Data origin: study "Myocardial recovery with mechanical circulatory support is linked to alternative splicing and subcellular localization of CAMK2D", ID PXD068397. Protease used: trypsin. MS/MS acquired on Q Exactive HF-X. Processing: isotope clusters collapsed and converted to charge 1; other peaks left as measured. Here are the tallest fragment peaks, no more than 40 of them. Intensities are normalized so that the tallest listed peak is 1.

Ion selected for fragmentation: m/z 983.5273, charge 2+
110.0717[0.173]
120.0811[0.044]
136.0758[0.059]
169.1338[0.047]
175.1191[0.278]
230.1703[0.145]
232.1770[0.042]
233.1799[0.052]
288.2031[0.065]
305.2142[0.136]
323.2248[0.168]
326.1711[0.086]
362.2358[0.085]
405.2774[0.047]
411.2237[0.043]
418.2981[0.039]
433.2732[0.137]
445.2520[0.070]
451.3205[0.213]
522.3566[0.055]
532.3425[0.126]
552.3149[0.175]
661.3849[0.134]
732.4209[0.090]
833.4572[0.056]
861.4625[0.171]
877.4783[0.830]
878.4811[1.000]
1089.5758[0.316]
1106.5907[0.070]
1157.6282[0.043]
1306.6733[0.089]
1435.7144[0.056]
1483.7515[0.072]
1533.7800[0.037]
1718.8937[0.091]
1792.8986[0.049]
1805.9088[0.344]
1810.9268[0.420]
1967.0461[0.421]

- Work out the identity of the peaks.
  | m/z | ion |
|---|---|
| 136.0758 | Y immonium |
| 175.1191 | y1 |
| 288.2031 | y2 |
| 305.2142 | tag ion |
| 326.1711 | int LDP |
| 362.2358 | b1 |
| 405.2774 | a2 |
| 433.2732 | b2 |
| 532.3425 | b3 |
| 552.3149 | y4 |
| 661.3849 | b4 |
| 732.4209 | b5 |
| 861.4625 | b6 |
| 877.4783 | y7 |
| 1089.5758 | b8 |
| 1533.7800 | y13 |

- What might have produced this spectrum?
  [TMTpro]-GAVEAELDPVEYTLR [0.99]

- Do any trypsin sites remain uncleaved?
  Count: 0.

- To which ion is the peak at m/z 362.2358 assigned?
  m/z 362.2358 is identified as b1, representing the first residue (G), charge 1+.

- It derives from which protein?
  Ribonuclease P protein subunit p20 (POP7, O75817), residues 9 to 23.